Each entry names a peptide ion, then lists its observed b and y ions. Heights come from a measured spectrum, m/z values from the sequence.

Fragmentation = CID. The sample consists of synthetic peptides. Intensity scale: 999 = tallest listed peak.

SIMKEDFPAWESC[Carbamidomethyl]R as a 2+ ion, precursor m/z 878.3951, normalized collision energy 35
332.164 17 b3
335.150 9 y2
422.182 123 y3
426.202 5 b7++
453.200 4 y7++
460.259 25 b4
510.247 1 b9++
526.735 7 y8++
551.224 136 y4
584.248 7 y9++
589.301 124 b5
603.287 4 b10++
648.769 2 y10++
704.328 333 b6
711.324 3 b12++
712.817 256 y11++
737.304 115 y5
778.337 412 y12++
791.339 3 b13++
808.341 68 y6
834.879 38 y13++
851.397 308 b7
905.393 999 y7
948.450 21 b8
1019.487 39 b9
1052.462 658 y8
1167.489 415 y9
1205.566 63 b10
1296.531 455 y10
1334.609 67 b11
1421.641 10 b12
1424.626 58 y11
1555.667 26 y12
1581.671 17 b13

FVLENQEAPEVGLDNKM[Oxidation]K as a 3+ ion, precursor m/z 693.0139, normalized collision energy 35
247.144 58 b2
268.647 3 y4++
294.148 3 y2
326.160 10 y5++
360.228 19 b3
382.702 1 y6++
411.213 10 y7++
422.243 1 y3
489.271 18 b4
525.268 7 y9++
536.286 12 y4
573.795 44 y10++
603.314 12 b5
609.313 82 y11++
651.313 17 y5
673.835 125 y12++
731.372 13 b6
737.864 68 y13++
764.397 5 y6
794.885 288 y14++
821.419 10 y7
859.407 305 y15++
860.415 90 b7
892.447 4 b16++
915.949 999 y16++
920.487 8 y8
965.483 27 y17++
965.964 27 b17++
1028.505 2 b9
1049.530 1 y9
1146.582 9 y10
1157.547 4 b10
1217.620 3 y11
1256.616 2 b11
1313.637 2 b12
1346.662 1 y12
1426.721 1 b13
1541.748 1 b14
1588.764 1 y14

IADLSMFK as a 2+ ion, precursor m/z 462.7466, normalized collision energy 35
147.113 9 y1
185.128 237 b2
294.181 32 y2
300.155 93 b3
313.173 1 y5++
370.686 4 y6++
406.205 2 y7++
413.239 40 b4
425.222 32 y3
500.271 17 b5
512.254 153 y4
625.338 111 y5
631.312 13 b6
740.365 999 y6
778.380 19 b7
811.402 320 y7